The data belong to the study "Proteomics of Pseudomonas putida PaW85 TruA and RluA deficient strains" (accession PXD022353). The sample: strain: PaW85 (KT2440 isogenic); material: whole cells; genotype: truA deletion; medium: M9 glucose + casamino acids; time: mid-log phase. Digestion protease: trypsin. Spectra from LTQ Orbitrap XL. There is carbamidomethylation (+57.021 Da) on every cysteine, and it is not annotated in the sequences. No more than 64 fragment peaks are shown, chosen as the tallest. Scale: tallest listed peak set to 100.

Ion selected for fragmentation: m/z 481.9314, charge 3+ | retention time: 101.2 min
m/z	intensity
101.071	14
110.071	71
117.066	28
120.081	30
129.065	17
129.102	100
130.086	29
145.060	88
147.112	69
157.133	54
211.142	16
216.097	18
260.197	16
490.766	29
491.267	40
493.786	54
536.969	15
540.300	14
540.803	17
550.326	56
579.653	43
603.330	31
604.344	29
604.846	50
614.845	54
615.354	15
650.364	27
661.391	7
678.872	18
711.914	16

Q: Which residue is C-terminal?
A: Lysine (K).

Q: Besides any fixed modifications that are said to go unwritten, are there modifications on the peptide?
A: Negative.

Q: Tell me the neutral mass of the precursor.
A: 1442.772 Da [(m/z − 1.00728) × 3].

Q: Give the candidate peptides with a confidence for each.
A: SGAELGAAREEILK, secure

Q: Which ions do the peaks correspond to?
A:
internal GA-28	101.071
a2	117.066
internal GA	129.065
y1-18	129.102
y1-17	130.086
b2	145.060
y1	147.112
b3	216.097
y2	260.197
y9^2	493.786
y10^2	550.326
y11^2	614.845
y12^2	650.364
y13^2	678.872

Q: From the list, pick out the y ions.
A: y1, y2, y9, y10, y11, y12 and y13.

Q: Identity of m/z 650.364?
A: The m/z 650.364 peak is y12^2, meaning the last 12 residues (AELGAAREEILK), charge 2+.